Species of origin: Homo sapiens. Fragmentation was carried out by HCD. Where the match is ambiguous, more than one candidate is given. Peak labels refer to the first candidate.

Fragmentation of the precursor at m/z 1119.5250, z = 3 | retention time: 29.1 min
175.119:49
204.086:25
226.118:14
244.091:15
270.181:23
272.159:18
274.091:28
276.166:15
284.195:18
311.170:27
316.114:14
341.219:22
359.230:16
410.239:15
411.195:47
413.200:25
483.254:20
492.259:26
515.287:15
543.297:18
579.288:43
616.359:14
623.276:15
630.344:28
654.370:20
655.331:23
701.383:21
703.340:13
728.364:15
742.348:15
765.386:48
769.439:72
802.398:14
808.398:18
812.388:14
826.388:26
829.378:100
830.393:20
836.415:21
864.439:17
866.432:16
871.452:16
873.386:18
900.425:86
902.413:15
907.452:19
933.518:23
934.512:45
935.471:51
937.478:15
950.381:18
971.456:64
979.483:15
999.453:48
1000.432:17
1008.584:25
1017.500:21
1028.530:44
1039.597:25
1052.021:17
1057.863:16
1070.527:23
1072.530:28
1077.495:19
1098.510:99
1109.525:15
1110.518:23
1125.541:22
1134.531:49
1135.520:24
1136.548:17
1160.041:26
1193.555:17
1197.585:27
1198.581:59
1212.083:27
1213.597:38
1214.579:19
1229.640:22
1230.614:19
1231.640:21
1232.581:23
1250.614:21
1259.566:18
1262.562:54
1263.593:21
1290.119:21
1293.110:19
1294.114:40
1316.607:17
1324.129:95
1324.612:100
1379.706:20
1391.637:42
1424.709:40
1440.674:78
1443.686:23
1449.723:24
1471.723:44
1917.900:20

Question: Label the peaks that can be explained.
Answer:
175.12	y_1+
492.26	y_4+
579.29	y_5+
742.35	y_6+
829.38	y_7+
900.43	y_8+
971.46	y_9+
1134.53	y_10+
1262.56	y_11+
1391.64	y_12+
226.12	b_2+
411.20	b_4+
623.28	b_6+
999.45	b_9+
1098.51	b_10+
1197.59	b_11+
1440.67	b_13+
765.39	y_7-CH4SO+
1198.58	y_11-CH4SO+
1070.53	a_10+
413.20	int PSLD
655.33	int PSLDLE

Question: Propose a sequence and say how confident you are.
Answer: PQNAPDVNYVVENPSLDLEQYAASYSGLM[+15.9949]R
Probability correct: 0.99
Other possibilities: none in contention

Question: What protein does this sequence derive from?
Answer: COP9 signalosome complex subunit 1 (GPS1, Q13098), residues 27 to 56.

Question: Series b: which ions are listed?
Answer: b2, b4, b6, b9, b10, b11 and b13.